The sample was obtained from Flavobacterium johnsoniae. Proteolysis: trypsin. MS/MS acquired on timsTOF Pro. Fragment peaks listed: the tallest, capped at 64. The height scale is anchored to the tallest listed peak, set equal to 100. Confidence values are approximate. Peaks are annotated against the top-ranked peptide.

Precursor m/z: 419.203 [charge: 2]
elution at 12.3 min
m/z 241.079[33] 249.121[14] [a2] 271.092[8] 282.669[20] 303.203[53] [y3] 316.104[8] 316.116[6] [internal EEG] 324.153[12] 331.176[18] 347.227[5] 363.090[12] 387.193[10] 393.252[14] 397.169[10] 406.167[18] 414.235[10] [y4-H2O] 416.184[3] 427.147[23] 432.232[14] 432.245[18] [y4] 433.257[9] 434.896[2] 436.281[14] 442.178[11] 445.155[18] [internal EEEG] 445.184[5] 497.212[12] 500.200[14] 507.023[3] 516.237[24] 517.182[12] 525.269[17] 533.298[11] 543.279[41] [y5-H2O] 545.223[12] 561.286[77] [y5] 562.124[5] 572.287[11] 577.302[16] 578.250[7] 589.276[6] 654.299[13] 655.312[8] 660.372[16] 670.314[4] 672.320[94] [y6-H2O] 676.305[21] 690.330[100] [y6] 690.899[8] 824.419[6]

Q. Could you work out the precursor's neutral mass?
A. By the relation M = (m/z − 1.00728) × 2, M is 836.391 Da.

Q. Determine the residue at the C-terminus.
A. The residue is lysine (K).

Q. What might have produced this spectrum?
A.
1) FEEEGVK (prob. 0.98)

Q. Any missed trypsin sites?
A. No, none.

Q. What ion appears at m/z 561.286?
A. m/z 561.286 is identified as y5, representing the last 5 residues (EEGVK), charge 1+.

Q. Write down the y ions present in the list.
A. y3, y4, y5 and y6.

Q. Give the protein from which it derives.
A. Ribulokinase (SAMN05444388_101830, A0A1M5HER9), residues 449 to 455; number of other genes with the same peptide: 2.